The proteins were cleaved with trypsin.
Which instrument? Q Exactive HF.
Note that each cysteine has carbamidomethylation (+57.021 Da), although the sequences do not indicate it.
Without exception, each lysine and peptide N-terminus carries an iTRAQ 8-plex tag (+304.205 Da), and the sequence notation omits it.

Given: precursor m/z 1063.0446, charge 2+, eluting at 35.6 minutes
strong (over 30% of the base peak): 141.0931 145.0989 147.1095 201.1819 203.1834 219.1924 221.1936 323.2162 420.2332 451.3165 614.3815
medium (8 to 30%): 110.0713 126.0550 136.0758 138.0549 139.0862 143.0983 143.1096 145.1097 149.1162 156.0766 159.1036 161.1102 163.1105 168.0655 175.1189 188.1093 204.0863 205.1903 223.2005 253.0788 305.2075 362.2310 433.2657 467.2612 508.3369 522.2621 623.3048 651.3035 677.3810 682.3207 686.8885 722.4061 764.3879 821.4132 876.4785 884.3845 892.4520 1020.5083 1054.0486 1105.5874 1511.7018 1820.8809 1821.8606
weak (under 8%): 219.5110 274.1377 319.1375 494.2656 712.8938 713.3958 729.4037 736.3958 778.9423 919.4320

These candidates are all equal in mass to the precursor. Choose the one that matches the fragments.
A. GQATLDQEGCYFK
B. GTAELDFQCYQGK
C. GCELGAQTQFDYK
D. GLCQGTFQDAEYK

The answer is C. b and y ion matches: 2 for A, 3 for B, 13 for C and 4 for D.

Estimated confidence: firm, 99%
What each peak is:
imm Y 136.0758
b1 362.2310
y1 451.3165
a2 494.2656
b2 522.2621
y2 614.3815
a3 623.3048
b3 651.3035
y3 729.4037
a4 736.3958
b4 764.3879
b5 821.4132
y4 876.4785
b6 892.4520
b7 1020.5083
precursor-H2O++ 1054.0486
y6 1105.5874
b11 1511.7018